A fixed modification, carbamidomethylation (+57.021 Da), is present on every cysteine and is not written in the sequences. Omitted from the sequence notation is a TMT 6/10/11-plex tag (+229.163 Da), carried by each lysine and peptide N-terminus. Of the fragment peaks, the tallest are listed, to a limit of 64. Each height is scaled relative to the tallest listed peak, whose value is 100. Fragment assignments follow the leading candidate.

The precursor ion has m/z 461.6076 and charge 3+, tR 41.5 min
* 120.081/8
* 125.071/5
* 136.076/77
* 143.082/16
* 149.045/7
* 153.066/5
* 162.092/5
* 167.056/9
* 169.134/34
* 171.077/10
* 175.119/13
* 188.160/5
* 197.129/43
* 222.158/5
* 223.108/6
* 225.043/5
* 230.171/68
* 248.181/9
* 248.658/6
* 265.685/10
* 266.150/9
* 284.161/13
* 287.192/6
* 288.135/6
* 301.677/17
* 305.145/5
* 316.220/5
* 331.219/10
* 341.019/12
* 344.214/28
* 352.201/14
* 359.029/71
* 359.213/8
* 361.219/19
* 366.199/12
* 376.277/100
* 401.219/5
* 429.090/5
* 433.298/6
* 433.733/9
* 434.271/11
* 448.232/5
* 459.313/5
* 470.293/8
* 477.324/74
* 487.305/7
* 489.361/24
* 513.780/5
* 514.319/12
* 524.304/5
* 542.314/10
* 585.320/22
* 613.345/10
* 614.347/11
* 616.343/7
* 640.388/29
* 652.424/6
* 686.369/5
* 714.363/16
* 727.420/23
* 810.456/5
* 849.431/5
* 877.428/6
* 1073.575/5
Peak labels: 136.076 immonium Y, 230.171 intact tag, 301.677 b3++, 331.219 b1, 366.199 b4++, 376.277 y1, 470.293 b2-NH3, 489.361 y2, 585.320 b3-NH3, 652.424 y3, 714.363 b4-NH3, 877.428 b5-NH3
Possible peptides: {"TRDEYIK": 0.99}
Elemental formula: C56[13C]8H105N13[15N]2O18 | Calculated monoisotopic mass: 1381.7971 Da | Explained intensity: 36% | Backbone bonds with an ion: 5 of 6 | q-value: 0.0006 | Source protein: CD109 antigen (Cd109, Q8R422) | Organism: Mus musculus | Residues whose order the peaks leave open: R2-D3

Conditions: The sample analysed here came from Mus musculus. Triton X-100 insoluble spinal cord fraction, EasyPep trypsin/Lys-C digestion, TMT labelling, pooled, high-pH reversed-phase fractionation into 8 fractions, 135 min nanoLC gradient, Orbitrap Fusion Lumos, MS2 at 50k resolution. Enzymatic digestion was performed using trypsin. Instrument: Orbitrap Fusion Lumos.